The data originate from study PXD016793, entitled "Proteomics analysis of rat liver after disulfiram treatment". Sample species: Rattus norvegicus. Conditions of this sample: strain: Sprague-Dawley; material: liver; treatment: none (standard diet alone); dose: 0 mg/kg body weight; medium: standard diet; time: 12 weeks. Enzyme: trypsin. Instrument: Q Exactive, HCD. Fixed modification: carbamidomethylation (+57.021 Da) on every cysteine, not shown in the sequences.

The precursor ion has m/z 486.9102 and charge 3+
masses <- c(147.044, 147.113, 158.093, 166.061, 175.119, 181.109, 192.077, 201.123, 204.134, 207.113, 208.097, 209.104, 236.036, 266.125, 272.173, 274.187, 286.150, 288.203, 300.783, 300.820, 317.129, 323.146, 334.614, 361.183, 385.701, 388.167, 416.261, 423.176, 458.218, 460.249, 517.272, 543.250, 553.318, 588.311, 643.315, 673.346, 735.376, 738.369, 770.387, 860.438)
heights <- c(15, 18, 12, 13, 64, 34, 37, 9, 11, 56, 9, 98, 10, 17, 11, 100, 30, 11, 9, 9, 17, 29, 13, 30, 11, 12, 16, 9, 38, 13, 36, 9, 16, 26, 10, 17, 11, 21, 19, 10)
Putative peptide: CGVALSTPGGAHFGK [very likely, 90%]
Mods: only the fixed ones; Precursor error: +0.2 ppm; Share of listed intensity explained: 11%; Cleavages seen: 6 of 14; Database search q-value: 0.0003; Protein match: Scavenger receptor cysteine-rich type 1 protein M130 (Cd163, A0A0G2JVY2); Stretches of unproven order: C1-V3, L5-T7, G9-F13
Peak identities:
147.113: y1
204.134: y2
317.129: b3
385.701: y8++
388.167: b4
673.346: y7
770.387: y8